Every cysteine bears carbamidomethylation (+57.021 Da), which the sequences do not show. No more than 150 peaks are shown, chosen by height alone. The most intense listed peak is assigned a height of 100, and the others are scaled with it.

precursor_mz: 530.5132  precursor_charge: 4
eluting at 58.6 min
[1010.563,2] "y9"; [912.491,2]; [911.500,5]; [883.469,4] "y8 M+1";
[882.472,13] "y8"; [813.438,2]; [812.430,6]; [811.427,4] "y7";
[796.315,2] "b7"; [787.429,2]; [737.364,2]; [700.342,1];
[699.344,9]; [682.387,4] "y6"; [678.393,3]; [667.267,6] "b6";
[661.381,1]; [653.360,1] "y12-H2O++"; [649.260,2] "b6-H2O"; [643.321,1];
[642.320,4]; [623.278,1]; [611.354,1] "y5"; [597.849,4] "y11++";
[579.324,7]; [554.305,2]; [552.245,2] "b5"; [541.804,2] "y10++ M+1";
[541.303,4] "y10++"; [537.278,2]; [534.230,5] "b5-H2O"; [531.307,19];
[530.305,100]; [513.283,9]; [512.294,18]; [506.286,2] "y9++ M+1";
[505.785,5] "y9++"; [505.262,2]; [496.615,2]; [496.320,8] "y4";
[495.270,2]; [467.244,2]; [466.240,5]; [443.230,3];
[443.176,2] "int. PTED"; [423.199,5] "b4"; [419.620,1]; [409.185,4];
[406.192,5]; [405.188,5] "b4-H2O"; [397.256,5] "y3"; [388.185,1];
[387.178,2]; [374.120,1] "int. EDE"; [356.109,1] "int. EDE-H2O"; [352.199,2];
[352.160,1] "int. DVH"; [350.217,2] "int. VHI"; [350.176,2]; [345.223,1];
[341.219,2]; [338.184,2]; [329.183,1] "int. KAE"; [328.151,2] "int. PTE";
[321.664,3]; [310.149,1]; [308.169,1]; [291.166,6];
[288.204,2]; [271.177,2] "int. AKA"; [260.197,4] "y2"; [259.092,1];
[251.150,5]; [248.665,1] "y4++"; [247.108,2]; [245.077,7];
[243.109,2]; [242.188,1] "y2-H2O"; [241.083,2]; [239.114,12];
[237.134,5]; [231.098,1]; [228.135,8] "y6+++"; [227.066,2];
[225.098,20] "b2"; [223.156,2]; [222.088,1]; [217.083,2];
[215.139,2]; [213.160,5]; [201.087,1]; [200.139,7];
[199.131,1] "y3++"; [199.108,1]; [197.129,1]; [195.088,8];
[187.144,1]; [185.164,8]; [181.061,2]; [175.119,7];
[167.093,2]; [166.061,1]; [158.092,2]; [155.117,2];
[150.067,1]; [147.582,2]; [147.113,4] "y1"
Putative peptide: HSPTEDEEIAKAEADVHIK 99%
Calculated mass: 2118.0229 Da
Precursor error: +0.4 ppm
Intensity explained: 29%
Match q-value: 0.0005
Protein's organism: Rattus norvegicus
Measured neutral mass: 2118.024 Da
Order not fixed by the main ion series: H1-S2, P3-T4

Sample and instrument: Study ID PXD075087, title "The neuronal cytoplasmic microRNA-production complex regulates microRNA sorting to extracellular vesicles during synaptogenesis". Sample: Rattus norvegicus. Sample conditions: material: primary embryonic neurons; time: 7 days in vitro; treatment: TRBP antibody immunoprecipitation. Proteolytic enzyme: trypsin. Spectra were acquired on Q Exactive Plus.